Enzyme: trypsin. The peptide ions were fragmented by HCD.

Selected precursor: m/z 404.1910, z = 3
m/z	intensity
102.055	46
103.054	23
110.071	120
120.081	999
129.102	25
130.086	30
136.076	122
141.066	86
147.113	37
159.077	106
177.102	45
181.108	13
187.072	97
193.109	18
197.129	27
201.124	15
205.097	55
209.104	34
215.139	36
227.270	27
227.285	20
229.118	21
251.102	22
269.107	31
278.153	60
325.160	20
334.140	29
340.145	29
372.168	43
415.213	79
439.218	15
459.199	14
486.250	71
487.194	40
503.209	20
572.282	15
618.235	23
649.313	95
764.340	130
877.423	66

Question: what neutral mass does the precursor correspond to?
1209.551 Da, from (m/z − 1.00728) × 3.

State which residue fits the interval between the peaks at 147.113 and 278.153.
A residue mass of 131.040, that of methionine (M), matches the observed gap of 131.040.

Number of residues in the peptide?
10 residues.

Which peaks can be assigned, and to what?
147.113 is y_1 +K | 278.153 is y_2 +M | 415.213 is y_3 +H | 486.250 is y_4 +A | 649.313 is y_5 +Y | 325.160 is y_5++ | 764.340 is y_6 +D | 877.423 is y_7 +L | 439.218 is y_7++ | 205.097 is b_2 +FG | 334.140 is b_3 +E | 129.102 is y_1-H2O | 130.086 is y_1-NH3 | 177.102 is a_2 | 159.077 is internal GE-CO | 181.108 is internal AH-CO | 187.072 is internal GE | 201.124 is internal LD-CO | 209.104 is internal AH | 229.118 is internal LD | 269.107 is internal HM | 340.145 is internal AHM | 372.168 is internal YAH | 487.194 is internal DYAH | 503.209 is internal YAHM | 102.055 is Imm-E | 110.071 is Imm-H | 120.081 is Imm-F | 136.076 is Imm-Y

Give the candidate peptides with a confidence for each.
FGELDYAHMK
Match probability: 0.99
Alternative assignments: none

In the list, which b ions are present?
b2 and b3.